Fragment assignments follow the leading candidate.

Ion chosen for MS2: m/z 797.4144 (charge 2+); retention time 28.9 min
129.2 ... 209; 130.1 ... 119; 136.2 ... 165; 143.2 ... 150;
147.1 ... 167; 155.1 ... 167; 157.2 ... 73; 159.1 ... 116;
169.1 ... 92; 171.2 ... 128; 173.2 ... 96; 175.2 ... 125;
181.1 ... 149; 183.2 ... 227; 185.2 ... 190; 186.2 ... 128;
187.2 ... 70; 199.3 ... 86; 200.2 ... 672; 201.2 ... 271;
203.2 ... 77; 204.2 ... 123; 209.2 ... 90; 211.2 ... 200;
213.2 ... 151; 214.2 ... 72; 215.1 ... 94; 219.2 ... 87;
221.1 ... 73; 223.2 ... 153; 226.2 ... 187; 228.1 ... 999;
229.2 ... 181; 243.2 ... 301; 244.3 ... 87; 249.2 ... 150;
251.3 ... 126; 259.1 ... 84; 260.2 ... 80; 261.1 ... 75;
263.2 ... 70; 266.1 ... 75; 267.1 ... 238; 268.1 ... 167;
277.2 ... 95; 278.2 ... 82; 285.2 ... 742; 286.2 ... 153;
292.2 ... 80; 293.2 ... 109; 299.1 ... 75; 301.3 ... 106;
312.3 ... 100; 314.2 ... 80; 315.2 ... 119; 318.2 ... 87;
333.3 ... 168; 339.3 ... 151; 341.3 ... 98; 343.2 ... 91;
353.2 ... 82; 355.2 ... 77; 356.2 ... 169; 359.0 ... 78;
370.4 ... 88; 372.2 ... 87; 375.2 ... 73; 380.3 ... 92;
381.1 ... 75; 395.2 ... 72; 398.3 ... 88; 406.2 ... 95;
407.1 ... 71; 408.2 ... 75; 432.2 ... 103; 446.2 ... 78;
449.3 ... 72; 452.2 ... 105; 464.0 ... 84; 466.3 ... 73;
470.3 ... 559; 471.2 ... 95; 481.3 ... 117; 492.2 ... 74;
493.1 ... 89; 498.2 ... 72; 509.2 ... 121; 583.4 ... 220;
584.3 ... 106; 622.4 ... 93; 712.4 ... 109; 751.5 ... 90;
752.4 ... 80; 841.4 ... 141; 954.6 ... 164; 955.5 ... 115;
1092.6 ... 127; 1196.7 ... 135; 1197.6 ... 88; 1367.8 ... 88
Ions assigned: [(129.2, "y1-H2O"), (147.1, "y1"), (200.2, "a2"), (204.2, "y2"), (211.2, "b2-NH3"), (228.1, "b2"), (267.1, "b3-H2O"), (285.2, "b3"), (315.2, "y3-H2O"), (333.3, "y3"), (370.4, "a4"), (380.3, "b4-H2O"), (398.3, "b4"), (470.3, "y4"), (471.2, "y4 isotope"), (583.4, "y5"), (584.3, "y5 isotope"), (622.4, "b6-H2O"), (712.4, "y6"), (841.4, "y7"), (954.6, "y8"), (955.5, "y8 isotope"), (1196.7, "y10"), (1197.6, "y10 isotope")]
Matches:
1. NLGINQLEEIHEGK (prob. 0.99)
Formula: C68H112N20O24 | Intensity explained: 41% | Bond coverage: 11 of 13 | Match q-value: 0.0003 | From protein: Cytosol aminopeptidase (LOC552109, A0A7M7IS14)

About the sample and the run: The biological source of the sample is Apis mellifera. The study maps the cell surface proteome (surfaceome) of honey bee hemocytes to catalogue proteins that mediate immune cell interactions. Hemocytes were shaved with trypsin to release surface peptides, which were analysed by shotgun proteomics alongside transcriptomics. Sample conditions: material: hemocytes; extract: cell-surface tryptic shaving peptides. The enzyme used for digestion was trypsin. Instrument: Orbitrap Exploris 240 (fragmentation by HCD). Fragment tolerance: 0.5 m/z.